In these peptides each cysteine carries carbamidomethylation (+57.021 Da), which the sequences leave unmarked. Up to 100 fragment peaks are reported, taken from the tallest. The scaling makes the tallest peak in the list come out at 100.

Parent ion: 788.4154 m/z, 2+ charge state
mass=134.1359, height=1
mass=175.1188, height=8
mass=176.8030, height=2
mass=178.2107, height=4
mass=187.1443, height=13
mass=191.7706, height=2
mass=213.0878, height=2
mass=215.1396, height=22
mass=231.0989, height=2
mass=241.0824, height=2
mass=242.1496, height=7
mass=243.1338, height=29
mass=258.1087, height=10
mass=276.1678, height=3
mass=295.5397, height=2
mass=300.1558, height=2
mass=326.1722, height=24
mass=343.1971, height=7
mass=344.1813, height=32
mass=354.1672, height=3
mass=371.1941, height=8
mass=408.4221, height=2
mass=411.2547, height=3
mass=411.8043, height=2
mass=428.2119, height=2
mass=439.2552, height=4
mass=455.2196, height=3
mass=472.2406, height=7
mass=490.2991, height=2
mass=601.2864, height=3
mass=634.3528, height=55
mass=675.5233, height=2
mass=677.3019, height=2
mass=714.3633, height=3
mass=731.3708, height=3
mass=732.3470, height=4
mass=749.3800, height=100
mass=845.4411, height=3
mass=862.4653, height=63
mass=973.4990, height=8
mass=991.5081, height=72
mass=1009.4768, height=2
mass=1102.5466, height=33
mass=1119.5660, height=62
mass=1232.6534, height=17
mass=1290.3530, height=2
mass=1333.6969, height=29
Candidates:
1) IETLQEIN[+0.9840]GSTITR (0.99)
Formula: C66H114N18O26; Matched intensity: 92%; Bond coverage: 10 of 13; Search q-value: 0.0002; Order taken from the database: I1-E2, G9-S10, T11-I12
Matched peaks: {"749.38": "y7", "991.51": "y9", "862.47": "y8", "1119.57": "y10", "634.35": "y6", "1102.55": "y10-NH3", "344.18": "b3", "1333.70": "y12", "243.13": "b2", "326.17": "b3-H2O", "215.14": "a2", "1232.65": "y11", "258.11": "internal QE", "175.12": "y1", "973.50": "y9-H2O", "371.19": "internal LQE", "242.15": "internal LQ", "343.20": "internal TLQ", "472.24": "internal ETLQ", "732.35": "y7-NH3", "439.26": "b4-H2O", "714.36": "b6", "731.37": "y7-H2O", "276.17": "y2", "845.44": "y8-NH3", "490.30": "y4", "213.09": "internal ET-H2O", "231.10": "internal ET"}

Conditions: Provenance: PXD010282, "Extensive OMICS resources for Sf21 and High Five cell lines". The study's record names Spodoptera frugiperda and Trichoplusia ni. Recorded for this sample: strain: High Five; material: cells; extract: tryptic peptides, high pH reversed-phase prefractionated; method: MaxQuant Andromeda peak list, HCD FTMS. Proteins were proteolysed with trypsin. Note that fragments of known charge are reported as if singly charged.